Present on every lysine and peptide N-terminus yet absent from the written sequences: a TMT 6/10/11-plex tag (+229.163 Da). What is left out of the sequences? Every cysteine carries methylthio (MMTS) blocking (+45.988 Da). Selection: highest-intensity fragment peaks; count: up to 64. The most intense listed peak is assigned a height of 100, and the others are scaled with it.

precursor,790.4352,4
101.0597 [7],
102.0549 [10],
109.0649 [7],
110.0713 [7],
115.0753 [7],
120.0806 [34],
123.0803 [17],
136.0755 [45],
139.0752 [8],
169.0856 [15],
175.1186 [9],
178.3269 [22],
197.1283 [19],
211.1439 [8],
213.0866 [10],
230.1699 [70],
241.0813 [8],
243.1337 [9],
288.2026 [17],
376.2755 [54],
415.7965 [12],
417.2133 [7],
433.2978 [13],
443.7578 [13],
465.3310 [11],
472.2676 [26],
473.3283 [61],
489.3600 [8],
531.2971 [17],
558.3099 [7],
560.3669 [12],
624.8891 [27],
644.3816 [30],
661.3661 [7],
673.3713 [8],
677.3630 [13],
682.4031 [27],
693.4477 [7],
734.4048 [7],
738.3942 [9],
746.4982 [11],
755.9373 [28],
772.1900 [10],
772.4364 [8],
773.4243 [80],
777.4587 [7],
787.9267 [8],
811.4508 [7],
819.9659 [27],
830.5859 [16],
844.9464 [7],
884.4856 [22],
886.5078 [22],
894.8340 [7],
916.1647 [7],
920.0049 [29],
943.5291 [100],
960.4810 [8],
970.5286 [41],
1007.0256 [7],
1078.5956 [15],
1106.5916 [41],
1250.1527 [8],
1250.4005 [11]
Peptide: ETAIELGYLTAEQFDEW[+3.9949]VKPK
Probability: 0.90
Other contenders: none in contention
Modified residues: oxidation to kynurenine on W17; Elemental formula: C137[13C]12H231N28[15N]3O43; Calculated mass: 3157.7156 Da; Bond coverage: 18 of 20; Residues the ladder does not order: E1-A3
Assigned peaks:
y1: 376.2755
y2: 473.3283
y3: 830.5859
y3(2+): 415.7965
y4(2+): 465.3310
y5(2+): 560.3669
y6(2+): 624.8891
y7(2+): 682.4031
y8(2+): 755.9373
y9(2+): 819.9659
y10(2+): 884.4856
y11(2+): 920.0049
y12(2+): 970.5286
b3: 531.2971
b4: 644.3816
b5: 773.4243
b6: 886.5078
b7: 943.5291
b8: 1106.5916
y9-17(2+): 811.4508
a8: 1078.5956
internal-IE: 243.1337
immonium E: 102.0549
immonium F: 120.0806
immonium Y: 136.0755
tag ion: 230.1699

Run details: The sample derives from Mus musculus. Experimental condition: strain: C57BL/6J; material: quadriceps muscle; extract: TiO2 phosphopeptide enrichment (acetyl-lysine flow-through); sex: male; mixed groups: young, aged, aged + Corylin, pooled reference. The protease used was trypsin. The instrument was Orbitrap Fusion Lumos.